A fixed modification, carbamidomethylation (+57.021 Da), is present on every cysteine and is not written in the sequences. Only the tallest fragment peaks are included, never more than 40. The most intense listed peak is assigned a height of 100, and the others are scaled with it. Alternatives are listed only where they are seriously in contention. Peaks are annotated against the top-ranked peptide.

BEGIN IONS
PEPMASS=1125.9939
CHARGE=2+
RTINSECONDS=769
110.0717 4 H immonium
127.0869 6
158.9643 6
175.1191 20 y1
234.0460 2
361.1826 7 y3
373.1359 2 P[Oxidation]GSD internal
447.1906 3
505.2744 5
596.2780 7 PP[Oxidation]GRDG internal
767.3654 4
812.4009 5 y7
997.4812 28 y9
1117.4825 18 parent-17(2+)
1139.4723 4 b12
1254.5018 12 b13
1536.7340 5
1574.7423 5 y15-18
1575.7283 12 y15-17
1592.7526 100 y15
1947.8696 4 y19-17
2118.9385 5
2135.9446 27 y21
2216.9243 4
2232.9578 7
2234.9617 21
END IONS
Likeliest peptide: DGNP[Oxidation]GSDGPP[Oxidation]GRDGQP[Oxidation]GH[Oxidation]KGER
ID confidence: 35%

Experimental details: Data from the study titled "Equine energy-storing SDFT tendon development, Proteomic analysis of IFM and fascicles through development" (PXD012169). Sample species: Equus caballus. Sample conditions: material: superficial digital flexor tendon fascicles. Digestion enzyme: trypsin. Recorded on Q Exactive.